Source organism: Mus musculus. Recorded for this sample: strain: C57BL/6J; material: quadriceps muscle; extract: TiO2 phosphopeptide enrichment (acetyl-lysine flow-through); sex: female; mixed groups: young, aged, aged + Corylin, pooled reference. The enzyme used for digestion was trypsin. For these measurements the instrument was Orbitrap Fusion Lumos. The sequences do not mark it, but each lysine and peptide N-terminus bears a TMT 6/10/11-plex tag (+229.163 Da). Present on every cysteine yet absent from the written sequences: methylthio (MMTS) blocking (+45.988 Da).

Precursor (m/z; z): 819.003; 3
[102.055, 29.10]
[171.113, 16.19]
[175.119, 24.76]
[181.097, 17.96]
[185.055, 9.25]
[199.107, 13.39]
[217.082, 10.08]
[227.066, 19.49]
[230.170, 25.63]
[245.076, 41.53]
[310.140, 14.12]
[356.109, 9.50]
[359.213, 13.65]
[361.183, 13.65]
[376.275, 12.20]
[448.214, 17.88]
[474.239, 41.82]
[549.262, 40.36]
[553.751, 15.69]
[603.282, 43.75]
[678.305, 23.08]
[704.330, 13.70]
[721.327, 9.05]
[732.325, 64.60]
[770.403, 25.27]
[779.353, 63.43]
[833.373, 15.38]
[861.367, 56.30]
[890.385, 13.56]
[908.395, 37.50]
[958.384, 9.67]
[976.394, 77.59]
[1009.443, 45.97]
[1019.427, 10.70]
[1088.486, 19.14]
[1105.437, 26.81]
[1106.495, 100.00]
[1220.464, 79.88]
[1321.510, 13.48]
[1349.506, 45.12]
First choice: EDEEEDEDEPTETETSGER, probability 99%
PTMs: only the fixed ones | Explained intensity: 92% | Cleavages seen: 17 of 18 | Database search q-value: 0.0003 | Source protein: Proline-rich AKT1 substrate 1 (Akt1s1, Q9D1F4) | Position in protein: 102-120 | Species: Mus musculus
Assigned peaks:
  102.055 E immonium
  171.113 internal PT-CO
  175.119 y1+
  181.097 y3++
  199.107 internal PT
  217.082 internal DE-CO
  227.066 internal DE-H2O
  230.170 tag ion
  245.076 internal DE
  359.213 b1+
  361.183 y3+
  448.214 y4+
  474.239 b2+
  549.262 y5+
  553.751 y10++
  603.282 b3+
  678.305 y6+
  704.330 a4+
  732.325 b4+
  779.353 y7+
  833.373 a5+
  861.367 b5+
  890.385 y8-H2O+
  908.395 y8+
  958.384 b6-H2O+
  976.394 b6+
  1009.443 y9+
  1088.486 y10-H2O+
  1105.437 b7+
  1106.495 y10+
  1220.464 b8+
  1321.510 a9+
  1349.506 b9+